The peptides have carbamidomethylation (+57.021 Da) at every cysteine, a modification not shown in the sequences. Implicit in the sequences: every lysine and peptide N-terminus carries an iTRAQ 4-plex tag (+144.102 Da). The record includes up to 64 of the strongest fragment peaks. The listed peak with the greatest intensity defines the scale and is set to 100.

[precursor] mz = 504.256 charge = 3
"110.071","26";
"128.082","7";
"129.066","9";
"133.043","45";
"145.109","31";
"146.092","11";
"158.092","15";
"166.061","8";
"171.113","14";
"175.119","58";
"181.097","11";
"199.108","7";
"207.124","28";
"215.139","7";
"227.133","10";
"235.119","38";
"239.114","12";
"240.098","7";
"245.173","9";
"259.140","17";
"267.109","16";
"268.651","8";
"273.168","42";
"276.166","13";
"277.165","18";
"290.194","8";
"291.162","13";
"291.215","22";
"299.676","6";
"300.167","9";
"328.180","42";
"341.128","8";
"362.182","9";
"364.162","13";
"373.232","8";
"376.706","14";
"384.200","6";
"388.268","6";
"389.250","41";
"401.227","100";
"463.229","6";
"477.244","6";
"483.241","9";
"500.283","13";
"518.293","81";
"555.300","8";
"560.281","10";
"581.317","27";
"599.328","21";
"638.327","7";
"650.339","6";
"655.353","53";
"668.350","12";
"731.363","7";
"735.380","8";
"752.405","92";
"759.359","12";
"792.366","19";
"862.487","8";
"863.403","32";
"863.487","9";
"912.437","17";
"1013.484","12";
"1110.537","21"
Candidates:
1) QQPTCPHELTR	0.99
Modified residues: only the fixed ones | Molecular formula: C60[13C]3H103N20[15N]O20S | Theoretical neutral mass: 1509.7480 Da | Matched intensity: 78% | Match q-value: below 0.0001 | Protein match: Cilia- and flagella-associated protein 77 (Cfap77, A0A087WRI3)
Peak identities:
"110.071","26" "Imm-H";
"128.082","7" "unknown";
"129.066","9" "unknown";
"133.043","45" "Imm-C(cam)";
"145.109","31" "tag ion";
"146.092","11" "unknown";
"158.092","15" "y(1)-NH3";
"166.061","8" "unknown";
"171.113","14" "internal-PT-CO";
"175.119","58" "y(1)";
"181.097","11" "internal-PT-H2O";
"199.108","7" "internal-PT";
"207.124","28" "internal-PH-CO";
"215.139","7" "internal-LT";
"227.133","10" "unknown";
"235.119","38" "internal-PH";
"239.114","12" "internal-HE-CO";
"240.098","7" "unknown";
"245.173","9" "a(1)";
"259.140","17" "y(2)-NH3";
"267.109","16" "internal-HE";
"268.651","8" "unknown";
"273.168","42" "b(1)";
"276.166","13" "y(2)";
"277.165","18" "unknown";
"290.194","8" "unknown";
"291.162","13" "unknown";
"291.215","22" "unknown";
"299.676","6" "unknown";
"300.167","9" "unknown";
"328.180","42" "y(5)²⁺";
"341.128","8" "unknown";
"362.182","9" "unknown";
"364.162","13" "internal-PHE";
"373.232","8" "a(2)";
"376.706","14" "y(6)²⁺";
"384.200","6" "b(2)-NH3";
"388.268","6" "unknown";
"389.250","41" "y(3)";
"401.227","100" "b(2)";
"463.229","6" "unknown";
"477.244","6" "internal-PHEL";
"483.241","9" "unknown";
"500.283","13" "y(4)-H2O";
"518.293","81" "y(4)";
"555.300","8" "unknown";
"560.281","10" "unknown";
"581.317","27" "b(4)-H2O";
"599.328","21" "b(4)";
"638.327","7" "y(5)-NH3";
"650.339","6" "unknown";
"655.353","53" "y(5)";
"668.350","12" "unknown";
"731.363","7" "a(5)";
"735.380","8" "y(6)-NH3";
"752.405","92" "y(6)";
"759.359","12" "b(5)";
"792.366","19" "unknown";
"862.487","8" "unknown";
"863.403","32" "unknown";
"863.487","9" "unknown";
"912.437","17" "y(7)";
"1013.484","12" "y(8)";
"1110.537","21" "y(9)"

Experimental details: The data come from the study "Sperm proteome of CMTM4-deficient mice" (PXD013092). The biological source of the sample is Mus musculus. Conditions of this sample: material: sperm; itraq mix: Cmtm4 knockout and wild type. Proteolysis was carried out with trypsin. Instrument = Q Exactive.